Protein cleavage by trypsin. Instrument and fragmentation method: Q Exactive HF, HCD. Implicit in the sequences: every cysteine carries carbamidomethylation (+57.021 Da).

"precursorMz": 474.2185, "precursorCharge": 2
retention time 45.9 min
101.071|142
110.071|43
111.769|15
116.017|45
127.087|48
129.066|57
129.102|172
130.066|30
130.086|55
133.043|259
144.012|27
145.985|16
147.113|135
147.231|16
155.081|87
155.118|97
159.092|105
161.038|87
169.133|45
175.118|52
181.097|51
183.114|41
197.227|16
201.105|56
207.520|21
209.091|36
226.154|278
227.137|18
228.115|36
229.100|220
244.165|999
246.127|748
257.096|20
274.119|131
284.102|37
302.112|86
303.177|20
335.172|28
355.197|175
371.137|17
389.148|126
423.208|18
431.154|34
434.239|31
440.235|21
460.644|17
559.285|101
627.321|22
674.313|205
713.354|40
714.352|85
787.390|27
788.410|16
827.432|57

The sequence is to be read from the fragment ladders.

Since the precursor at m/z 474.2185 has charge 2+, its neutral mass is 946.422 Da.

From the C-terminus, the y series, with water plus one proton (19.018) as its origin:
y1 147.113: +128.095 = K
y2 244.165: +97.052 = P
y4 559.285: +315.120 = a gap that fits E + W (order open)
y5 674.313: +115.028 = D
y6 787.390: +113.077 = L/I
Step from the final y ion to the whole peptide (MH+): 160.04 = C(+57.02)

b series, read from the N-terminus, starting from a proton (1.007):
b2 274.119: +273.112 = a gap that fits C(+57.02) + L/I, or S + W (order open)
b3 389.148: +115.029 = D

That gives CLD(315.120 Da)PK; these steps do not settle the rest. Each L may be isoleucine.

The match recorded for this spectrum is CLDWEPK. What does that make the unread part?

WE accounts for the 315.120 gap (calc. 315.122).
Its calculated mass is 946.422 Da, and the precursor gives 946.422.

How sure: 99%
Fragment annotation:
147.113	y1
244.165	y2
559.285	y4
674.313	y5
787.390	y6
274.119	b2
389.148	b3
129.102	y1-H2O
130.086	y1-NH3
226.154	y2-H2O
227.137	y2-NH3
355.197	y3-H2O
371.137	b3-H2O
133.043	a1
246.127	a2
302.112	int(DW)
431.154	int(DWE)
159.092	W immonium